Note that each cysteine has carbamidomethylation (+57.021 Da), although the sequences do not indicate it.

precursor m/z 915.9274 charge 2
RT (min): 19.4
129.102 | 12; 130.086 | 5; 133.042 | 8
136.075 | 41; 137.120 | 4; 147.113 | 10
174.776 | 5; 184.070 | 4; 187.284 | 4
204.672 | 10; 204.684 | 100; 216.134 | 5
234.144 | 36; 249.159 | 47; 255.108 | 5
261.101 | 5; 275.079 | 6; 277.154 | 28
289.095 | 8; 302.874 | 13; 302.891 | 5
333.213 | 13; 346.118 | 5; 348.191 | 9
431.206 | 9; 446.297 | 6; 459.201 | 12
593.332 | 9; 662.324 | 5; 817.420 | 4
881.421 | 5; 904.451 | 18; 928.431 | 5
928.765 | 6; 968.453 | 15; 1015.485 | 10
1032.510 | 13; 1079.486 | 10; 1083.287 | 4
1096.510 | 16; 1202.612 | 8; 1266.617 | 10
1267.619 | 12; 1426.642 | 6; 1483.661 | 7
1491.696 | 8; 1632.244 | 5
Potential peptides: {"YLAGCGLQSCQM[Oxidation]LVSK": "99%"}
Mods: oxidation on M12
Chemical formula: C76H127N21O25S3
Mass error: -3.9 ppm
Bonds covered: 12 of 15
Order not shown by the fragments: Y1-L2, G6-L7, C10-Q11
Assignments:
129.102 | 12 <y1-H2O>; 130.086 | 5 <y1-NH3>; 133.042 | 8 <Imm-C(cam)>
136.075 | 41 <Imm-Y>; 137.120 | 4 <n/a>; 147.113 | 10 <y1>
174.776 | 5 <n/a>; 184.070 | 4 <n/a>; 187.284 | 4 <n/a>
204.672 | 10 <n/a>; 204.684 | 100 <n/a>; 216.134 | 5 <y2-H2O>
234.144 | 36 <y2>; 249.159 | 47 <a2>; 255.108 | 5 <n/a>
261.101 | 5 <int. CQ-CO>; 275.079 | 6 <int. GCG>; 277.154 | 28 <b2>
289.095 | 8 <int. CQ>; 302.874 | 13 <n/a>; 302.891 | 5 <n/a>
333.213 | 13 <y3>; 346.118 | 5 <int. AGCG>; 348.191 | 9 <b3>
431.206 | 9 <n/a>; 446.297 | 6 <y4>; 459.201 | 12 <int. CGLQ>
593.332 | 9 <y5>; 662.324 | 5 <n/a>; 817.420 | 4 <y7-CH4SO>
881.421 | 5 <y7>; 904.451 | 18 <y8-CH4SO>; 928.431 | 5 <n/a>
928.765 | 6 <n/a>; 968.453 | 15 <y8>; 1015.485 | 10 <n/a>
1032.510 | 13 <y9-CH4SO>; 1079.486 | 10 <y9-NH3>; 1083.287 | 4 <n/a>
1096.510 | 16 <y9>; 1202.612 | 8 <y11-CH4SO>; 1266.617 | 10 <y11>
1267.619 | 12 <y11+i>; 1426.642 | 6 <y12>; 1483.661 | 7 <y13>
1491.696 | 8 <n/a>; 1632.244 | 5 <n/a>

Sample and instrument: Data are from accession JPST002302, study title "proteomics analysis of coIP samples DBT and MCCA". Sample source (organism): Mus musculus. Sample conditions: genotype: wild type; treatment: anti-MCCA antibody pull-down. Proteolysis was carried out with trypsin. Tandem mass spectra were obtained on Q Exactive by means of HCD fragmentation.